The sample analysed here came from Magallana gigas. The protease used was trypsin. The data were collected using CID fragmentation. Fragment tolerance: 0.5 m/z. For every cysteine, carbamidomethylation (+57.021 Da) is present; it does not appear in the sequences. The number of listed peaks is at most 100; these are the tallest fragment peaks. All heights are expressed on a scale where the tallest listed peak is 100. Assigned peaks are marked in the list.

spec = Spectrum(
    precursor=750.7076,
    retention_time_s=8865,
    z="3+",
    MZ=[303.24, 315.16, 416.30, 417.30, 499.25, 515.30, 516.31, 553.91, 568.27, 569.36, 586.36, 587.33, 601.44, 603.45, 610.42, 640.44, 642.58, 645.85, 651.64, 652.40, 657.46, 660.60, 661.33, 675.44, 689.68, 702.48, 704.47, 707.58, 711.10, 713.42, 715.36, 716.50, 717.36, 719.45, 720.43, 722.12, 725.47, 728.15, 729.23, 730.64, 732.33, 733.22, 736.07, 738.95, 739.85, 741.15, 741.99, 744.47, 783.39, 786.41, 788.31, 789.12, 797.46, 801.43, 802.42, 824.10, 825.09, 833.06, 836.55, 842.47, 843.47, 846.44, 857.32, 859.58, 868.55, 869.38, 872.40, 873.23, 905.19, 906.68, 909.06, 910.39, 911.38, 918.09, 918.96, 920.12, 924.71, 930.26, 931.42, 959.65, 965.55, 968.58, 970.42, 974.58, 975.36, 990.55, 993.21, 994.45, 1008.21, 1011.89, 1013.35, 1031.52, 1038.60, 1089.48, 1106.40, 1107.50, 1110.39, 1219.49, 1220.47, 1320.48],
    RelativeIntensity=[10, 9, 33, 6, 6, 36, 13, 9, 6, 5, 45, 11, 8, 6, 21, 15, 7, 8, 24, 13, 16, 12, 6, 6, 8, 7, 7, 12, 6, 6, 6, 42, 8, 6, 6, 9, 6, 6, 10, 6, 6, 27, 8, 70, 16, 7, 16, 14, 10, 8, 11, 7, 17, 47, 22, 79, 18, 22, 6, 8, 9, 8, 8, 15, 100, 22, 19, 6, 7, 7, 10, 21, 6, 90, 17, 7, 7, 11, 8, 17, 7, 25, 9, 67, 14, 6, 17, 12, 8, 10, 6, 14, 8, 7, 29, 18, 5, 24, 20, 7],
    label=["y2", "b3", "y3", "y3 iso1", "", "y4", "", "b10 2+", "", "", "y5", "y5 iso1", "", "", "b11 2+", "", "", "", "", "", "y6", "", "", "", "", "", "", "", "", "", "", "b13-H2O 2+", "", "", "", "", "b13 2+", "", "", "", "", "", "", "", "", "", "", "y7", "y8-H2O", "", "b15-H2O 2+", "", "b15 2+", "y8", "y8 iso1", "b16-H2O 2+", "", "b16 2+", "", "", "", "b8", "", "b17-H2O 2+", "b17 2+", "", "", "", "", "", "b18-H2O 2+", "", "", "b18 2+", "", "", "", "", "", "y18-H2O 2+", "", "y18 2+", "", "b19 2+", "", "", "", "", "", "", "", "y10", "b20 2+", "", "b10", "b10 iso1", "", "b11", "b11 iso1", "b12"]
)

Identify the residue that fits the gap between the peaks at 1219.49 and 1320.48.
The residue mass of threonine (T) is 101.05, which matches the gap of 100.99.

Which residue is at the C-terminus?
Residue: arginine (R).

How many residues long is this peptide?
Residues: 21.

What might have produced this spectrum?
QGEPGDDFFIITEGSAAVLQR
How sure: near certain

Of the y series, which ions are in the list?
y2, y3, y4, y5, y6, y7, y8, y10 and y18.

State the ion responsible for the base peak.
You are looking at b17 2+ at m/z 868.55, which corresponds to the first 17 residues (QGEPGDDFFIITEGSAA), charge 2+.

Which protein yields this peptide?
cAMP-dependent protein kinase regulatory subunit (CGI_10010758, K1RXA0), residues 311 to 331 (other genes whose proteins hold it: 7).

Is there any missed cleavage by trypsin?
There are none.